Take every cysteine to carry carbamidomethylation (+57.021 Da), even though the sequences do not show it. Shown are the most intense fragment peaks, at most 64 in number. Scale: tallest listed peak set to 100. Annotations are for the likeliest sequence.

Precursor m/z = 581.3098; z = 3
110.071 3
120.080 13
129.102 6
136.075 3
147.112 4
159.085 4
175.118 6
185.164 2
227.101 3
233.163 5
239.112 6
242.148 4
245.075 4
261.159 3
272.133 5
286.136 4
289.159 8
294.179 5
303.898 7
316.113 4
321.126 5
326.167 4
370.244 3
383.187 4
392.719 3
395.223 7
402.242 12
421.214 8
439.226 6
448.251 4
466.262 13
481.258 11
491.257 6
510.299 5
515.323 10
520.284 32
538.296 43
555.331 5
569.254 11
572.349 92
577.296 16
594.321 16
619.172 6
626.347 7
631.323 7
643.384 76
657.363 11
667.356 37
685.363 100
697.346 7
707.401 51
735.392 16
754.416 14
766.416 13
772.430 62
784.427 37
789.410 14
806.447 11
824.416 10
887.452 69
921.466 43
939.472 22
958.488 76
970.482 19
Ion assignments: y1 +R = 175.118, y2 +N = 289.159, y3 +L = 402.242, y4 +L = 515.323, y5 +G = 572.349, y6 +A = 643.384, y7 +E = 772.430, y8 +D = 887.452, y9 +A = 958.488, b2 +HT = 239.112, b4 +IS = 439.226, b5 +V = 538.296, b6 +F = 685.363, b7 +V = 784.427, b7^2+ = 392.719, y2-NH3 = 272.133, y7-H2O = 754.416, b4-H2O = 421.214, b5-H2O = 520.284, b6-H2O = 667.356, b7-H2O = 766.416, a5 = 510.299, a6 = 657.363, internal-AGL = 242.148, internal-DE = 245.075, internal-VAD = 286.136, internal-ADE = 316.113, imm H = 110.071, imm F = 120.080
Ranked matches:
  HTISVFVADEAGLLNR, probability 99%
Mods: none | Monoisotopic mass: 1740.9159 Da | Share of listed intensity explained: 68% | Backbone bonds with an ion: 13 of 15 | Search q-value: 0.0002 | Protein match: Uncharacterized protein (PPAR00522_LOCUS12960, A0A7S0V8A8) | Measured neutral mass: 1740.908 Da

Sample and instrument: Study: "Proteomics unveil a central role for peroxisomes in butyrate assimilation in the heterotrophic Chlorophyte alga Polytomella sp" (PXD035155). The sample originates from Polytomella sp. SAG 198.80. The sample: strain: SAG 198.80; material: cells; medium: HAP medium with acetate (1 gC/L); time: exponential growth phase. The digest was prepared with trypsin. Acquired on Q Exactive HF.